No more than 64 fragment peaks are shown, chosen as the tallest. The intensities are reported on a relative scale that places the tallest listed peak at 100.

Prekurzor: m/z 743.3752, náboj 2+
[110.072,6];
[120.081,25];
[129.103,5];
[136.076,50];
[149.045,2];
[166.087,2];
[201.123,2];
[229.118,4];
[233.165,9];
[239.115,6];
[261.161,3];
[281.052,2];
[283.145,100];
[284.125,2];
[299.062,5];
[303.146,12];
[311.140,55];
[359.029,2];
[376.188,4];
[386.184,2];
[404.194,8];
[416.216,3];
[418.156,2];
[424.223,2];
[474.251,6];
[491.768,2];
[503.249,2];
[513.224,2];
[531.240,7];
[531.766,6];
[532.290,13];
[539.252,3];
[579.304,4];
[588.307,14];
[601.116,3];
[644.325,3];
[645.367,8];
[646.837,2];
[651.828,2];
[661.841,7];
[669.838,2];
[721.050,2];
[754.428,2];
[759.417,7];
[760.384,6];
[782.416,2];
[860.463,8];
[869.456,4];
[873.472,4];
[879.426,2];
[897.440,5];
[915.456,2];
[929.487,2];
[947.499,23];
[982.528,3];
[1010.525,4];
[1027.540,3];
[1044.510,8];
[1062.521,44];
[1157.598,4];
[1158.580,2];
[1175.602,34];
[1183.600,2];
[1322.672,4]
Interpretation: YFIDSTNLKTHF - high, 99%
Formula: C70H100N16O20
Calculated mass: 1484.7300 Da
Error: +3.9 ppm
Explained intensity: 86%
Cleavages seen: 11 of 11
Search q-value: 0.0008
Species: Homo sapiens
Neutral mass: 1484.736 Da
Annotated peaks: y1+ +F 166.09, y2+ +H 303.15, y3+ +T 404.19, y4+ +K 532.29, y5+ +L 645.37, y6+ +N 759.42, y7+ +T 860.46, y8+ +S 947.50, y8++ 474.25, y9+ +D 1062.52, y9++ 531.77, y10+ +I 1175.60, y10++ 588.31, y11+ +F 1322.67, y11++ 661.84, b2+ +YF 311.14, b3+ +I 424.22, b4+ +D 539.25, b10+ 1183.60, y3-H2O+ 386.18, y8-H2O+ 929.49, y9-H2O+ 1044.51, y10-H2O+ 1157.60, y10-NH3+ 1158.58, y10-H2O++ 579.30, b11-H2O++ 651.83, a2+ 283.15, int. ID-CO 201.12, int. ID 229.12, int. FI-CO 233.17, int. TH 239.12, int. FI 261.16, int. FID 376.19, int. STNL 416.22, int. DSTN 418.16, imm. H 110.07, imm. F 120.08, imm. Y 136.08

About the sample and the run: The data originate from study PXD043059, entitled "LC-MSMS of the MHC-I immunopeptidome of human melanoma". Sample species: Homo sapiens. Which protease was used? None; the peptides were measured undigested. Instrument for these spectra: orbitrap.